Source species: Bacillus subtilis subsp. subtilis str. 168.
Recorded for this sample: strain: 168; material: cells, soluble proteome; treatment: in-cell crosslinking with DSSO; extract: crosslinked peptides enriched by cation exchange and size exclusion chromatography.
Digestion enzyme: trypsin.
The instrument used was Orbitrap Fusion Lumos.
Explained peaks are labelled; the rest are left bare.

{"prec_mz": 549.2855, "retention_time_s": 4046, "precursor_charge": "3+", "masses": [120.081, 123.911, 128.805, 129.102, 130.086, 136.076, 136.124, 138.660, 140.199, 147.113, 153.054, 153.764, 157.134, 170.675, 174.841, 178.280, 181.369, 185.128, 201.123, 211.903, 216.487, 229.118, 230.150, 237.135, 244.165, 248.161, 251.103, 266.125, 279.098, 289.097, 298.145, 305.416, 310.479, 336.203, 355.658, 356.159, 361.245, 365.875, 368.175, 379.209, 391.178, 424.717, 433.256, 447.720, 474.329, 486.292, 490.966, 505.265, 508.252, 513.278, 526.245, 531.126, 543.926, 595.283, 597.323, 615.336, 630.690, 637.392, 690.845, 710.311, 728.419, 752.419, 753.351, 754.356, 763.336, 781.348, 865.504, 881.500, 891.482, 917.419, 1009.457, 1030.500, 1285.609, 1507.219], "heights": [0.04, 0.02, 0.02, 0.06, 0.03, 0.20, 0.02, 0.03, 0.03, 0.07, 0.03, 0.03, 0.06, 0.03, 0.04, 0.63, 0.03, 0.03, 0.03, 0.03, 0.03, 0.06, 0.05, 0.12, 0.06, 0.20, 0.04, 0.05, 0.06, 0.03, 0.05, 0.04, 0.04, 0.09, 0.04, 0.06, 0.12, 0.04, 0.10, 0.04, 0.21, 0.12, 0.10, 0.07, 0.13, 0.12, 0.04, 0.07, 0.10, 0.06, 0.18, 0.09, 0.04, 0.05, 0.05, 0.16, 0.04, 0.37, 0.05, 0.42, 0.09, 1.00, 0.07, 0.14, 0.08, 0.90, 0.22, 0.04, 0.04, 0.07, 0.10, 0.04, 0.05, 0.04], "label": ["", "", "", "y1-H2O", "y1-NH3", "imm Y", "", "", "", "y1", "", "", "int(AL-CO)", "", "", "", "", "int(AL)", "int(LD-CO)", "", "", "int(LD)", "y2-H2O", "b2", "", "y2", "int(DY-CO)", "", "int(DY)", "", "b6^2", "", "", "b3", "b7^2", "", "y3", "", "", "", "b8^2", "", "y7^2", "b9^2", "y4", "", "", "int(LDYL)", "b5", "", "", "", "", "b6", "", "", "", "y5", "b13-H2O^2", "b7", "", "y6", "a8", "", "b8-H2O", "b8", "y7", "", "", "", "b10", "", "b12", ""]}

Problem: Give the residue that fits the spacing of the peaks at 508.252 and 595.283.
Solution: Observed 87.031, residue mass 87.032, matched to serine (S).

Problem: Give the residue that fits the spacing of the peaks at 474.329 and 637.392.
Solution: Observed difference: 163.063. Matching residue: tyrosine (Y). Residue mass: 163.063.

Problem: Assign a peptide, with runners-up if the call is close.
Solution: VHVGDSDALDYLITK - very strong, 99%

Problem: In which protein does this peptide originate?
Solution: RNA polymerase sigma-H factor (sigH, P17869), residues 27 to 41.

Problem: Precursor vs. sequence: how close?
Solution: The m/z calculates to 549.2859, so the error is -0.7 ppm.